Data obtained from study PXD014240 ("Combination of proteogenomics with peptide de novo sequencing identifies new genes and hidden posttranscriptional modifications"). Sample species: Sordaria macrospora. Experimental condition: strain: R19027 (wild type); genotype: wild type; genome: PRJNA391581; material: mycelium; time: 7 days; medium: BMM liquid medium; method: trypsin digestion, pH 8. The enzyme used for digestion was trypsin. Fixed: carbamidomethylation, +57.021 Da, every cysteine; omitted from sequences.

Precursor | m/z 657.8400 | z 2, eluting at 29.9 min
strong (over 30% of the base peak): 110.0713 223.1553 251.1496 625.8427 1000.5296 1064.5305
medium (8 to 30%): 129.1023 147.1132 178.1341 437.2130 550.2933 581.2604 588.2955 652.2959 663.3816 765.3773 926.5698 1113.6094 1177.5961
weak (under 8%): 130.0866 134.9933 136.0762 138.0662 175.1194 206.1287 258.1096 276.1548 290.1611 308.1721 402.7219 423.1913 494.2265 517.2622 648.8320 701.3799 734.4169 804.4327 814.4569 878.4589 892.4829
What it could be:
#1 HIGELIASAM(ox)EK 99%
PTMs: oxidation on M10; Formula: C56H95N15O19S; Monoisotopic mass: 1313.6649 Da; Error: +0.4 ppm; Intensity explained: 90%; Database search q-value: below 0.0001; Protein match: Heat shock protein 60 (SMACR_02337, A0A8S8ZTK5); Protein positions: 180-191; Organism: Sordaria macrospora; Neutral mass: 1313.665 Da; Order taken from the database: none
Fragment matches: y1 +K (147.1132); y2 +E (276.1548); y3 +M(ox) (423.1913); y4 +A (494.2265); y5 +S (581.2604); y6 +A (652.2959); y7 +I (765.3773); y8 +L (878.4589); y10 +GE (1064.5305); y11 +I (1177.5961); b2 +HI (251.1496); b3 +G (308.1721); b4 +E (437.2130); b5 +L (550.2933); b6 +I (663.3816); b7 +A (734.4169); b9 +SA (892.4829); y1-18 (129.1023); y1-17 (130.0866); y5-64 (517.2622); y6-64 (588.2955); y7-64 (701.3799); y10-64 (1000.5296); y11-64 (1113.6094); b3-18 (290.1611); a2 (223.1553); precursor-64(2+) (625.8427); precursor-18(2+) (648.8320); immonium H (110.0713)